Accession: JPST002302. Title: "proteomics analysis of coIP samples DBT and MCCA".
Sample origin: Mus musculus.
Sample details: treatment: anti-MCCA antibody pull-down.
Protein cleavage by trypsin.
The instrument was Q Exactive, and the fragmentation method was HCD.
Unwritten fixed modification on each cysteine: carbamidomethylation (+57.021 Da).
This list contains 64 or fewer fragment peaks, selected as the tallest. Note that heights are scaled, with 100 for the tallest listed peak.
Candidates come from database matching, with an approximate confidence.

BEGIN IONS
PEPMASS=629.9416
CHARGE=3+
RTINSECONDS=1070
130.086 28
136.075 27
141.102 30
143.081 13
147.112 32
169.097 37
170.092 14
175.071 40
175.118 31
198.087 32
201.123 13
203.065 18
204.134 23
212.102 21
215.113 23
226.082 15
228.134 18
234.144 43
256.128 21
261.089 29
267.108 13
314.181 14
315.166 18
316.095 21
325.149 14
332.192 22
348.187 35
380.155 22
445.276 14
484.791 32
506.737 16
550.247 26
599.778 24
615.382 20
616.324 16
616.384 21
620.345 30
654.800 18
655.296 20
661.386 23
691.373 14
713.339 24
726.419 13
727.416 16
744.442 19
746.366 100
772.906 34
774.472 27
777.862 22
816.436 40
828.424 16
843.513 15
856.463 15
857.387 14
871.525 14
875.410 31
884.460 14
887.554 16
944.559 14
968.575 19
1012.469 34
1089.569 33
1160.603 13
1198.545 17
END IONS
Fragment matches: y1-NH3 at 130.086, y1 at 147.112, a2 at 175.071, b2 at 203.065, y2 at 234.144, b3-H2O at 316.095, y4 at 348.187, y10(2+) at 506.737, y6 at 550.247, y11(2+) at 599.778, y12-H2O(2+) at 654.800, y12-NH3(2+) at 655.296, y13(2+) at 713.339, y8 at 746.366, y14(2+) at 777.862, y9 at 875.410, y10 at 1012.469, y11 at 1198.545
Candidate: DSMEVQWHEPVSDGGSK
Chance of being right: 99%
Modifications: none
Chemical formula: C79H118N22O30S
Precursor error: -4.0 ppm
Bond coverage: 11 of 16
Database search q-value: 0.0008
Protein match: Titin (Ttn, A2ASS6)
Stretches of unproven order: D1-S2, V5-Q6, P10-V11, S12-D13